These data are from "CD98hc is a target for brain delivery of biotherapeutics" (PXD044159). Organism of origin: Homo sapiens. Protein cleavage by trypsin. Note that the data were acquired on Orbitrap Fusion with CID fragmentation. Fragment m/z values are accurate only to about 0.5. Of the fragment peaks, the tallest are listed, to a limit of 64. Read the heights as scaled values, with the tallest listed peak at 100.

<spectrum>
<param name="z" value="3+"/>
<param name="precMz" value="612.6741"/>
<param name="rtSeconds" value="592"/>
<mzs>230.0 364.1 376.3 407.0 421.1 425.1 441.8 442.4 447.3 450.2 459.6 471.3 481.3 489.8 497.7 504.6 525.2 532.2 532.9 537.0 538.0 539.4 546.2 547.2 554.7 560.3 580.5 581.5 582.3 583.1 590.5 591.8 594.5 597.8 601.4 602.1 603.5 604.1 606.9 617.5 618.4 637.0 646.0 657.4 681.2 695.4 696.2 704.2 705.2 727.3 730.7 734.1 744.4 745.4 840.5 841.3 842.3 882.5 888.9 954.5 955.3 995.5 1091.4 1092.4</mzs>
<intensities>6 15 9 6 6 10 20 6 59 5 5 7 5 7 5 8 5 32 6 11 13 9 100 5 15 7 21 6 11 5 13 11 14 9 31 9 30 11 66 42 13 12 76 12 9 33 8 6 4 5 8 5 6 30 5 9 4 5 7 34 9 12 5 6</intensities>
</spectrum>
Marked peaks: 376.3: y1 | 421.1: b8²⁺ | 441.8: y6²⁺ | 447.3: y2 | 546.2: y3 or b10²⁺ | 601.4: b11-H2O²⁺ or y9-H2O²⁺ | 606.9: parent-H2O³⁺ | 617.5: y4 | 618.4: y4 13C | 637.0: b12-H2O²⁺ | 646.0: b12²⁺ | 695.4: b13²⁺ | 704.2: b7 | 745.4: y5 | 840.5: y14²⁺ | 841.3: b8 | 842.3: b8 13C | 882.5: y6 | 954.5: b9 | 955.3: b9 13C | 995.5: y7 | 1091.4: b10
Top hit: RGSNTTSHLHQAVAK(+229.16) - secure, 99%
Backbone bonds with an ion: 9 of 14; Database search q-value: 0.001; From protein: Cytochrome b-c1 complex subunit 2, mitochondrial (UQCRC2, P22695); Residues: 301-315; Protein's organism: Homo sapiens; Residues the ladder does not order: G2-S7